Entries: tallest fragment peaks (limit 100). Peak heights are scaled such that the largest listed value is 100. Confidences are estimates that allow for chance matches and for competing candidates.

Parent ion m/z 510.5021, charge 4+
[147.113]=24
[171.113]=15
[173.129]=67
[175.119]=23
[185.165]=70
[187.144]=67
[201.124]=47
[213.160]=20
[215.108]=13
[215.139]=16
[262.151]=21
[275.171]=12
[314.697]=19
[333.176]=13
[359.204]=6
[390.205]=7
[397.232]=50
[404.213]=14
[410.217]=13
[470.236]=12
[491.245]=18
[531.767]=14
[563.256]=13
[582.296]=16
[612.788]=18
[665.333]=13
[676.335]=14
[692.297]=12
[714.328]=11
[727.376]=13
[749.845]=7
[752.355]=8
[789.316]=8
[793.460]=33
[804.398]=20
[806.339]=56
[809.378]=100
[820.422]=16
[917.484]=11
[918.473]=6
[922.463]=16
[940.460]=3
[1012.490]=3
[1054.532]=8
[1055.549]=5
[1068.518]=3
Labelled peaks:
y1 +K: 147.113
y3 +GE: 333.176
y4 +H: 470.236
y7 +SAV: 727.376
y10 +GHF: 1068.518
y13^2+ +TEE: 714.328
y14^2+ +A: 749.845
a2: 171.113
Matches:
1) TPLTQATEEGHFSAVHGEK [probable, 90%]
Modifications: none | Molecular formula: C88H135N25O31 | Precursor mass error: +1.8 ppm | From protein: Retroelement silencing factor 1 (Resf1, Q5DTW7) | Location: 996-1014 | Taxon: Mus musculus | Measured neutral mass: 2037.979 Da
Apparently also in the isolation window: SIFQHIQSAQSQR (3+, m/z 510.60): y1 175.119, b2 201.124, y6 676.335, y7 804.398, y8 917.484, y9 1054.532

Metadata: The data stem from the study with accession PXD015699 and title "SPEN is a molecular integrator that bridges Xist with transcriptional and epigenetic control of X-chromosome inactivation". Sample organism: Mus musculus. The sample: material: nuclear extract; extract: GFP-trap immunoprecipitate. Proteolysis was carried out with trypsin. Acquired on Q Exactive HF-X with HCD.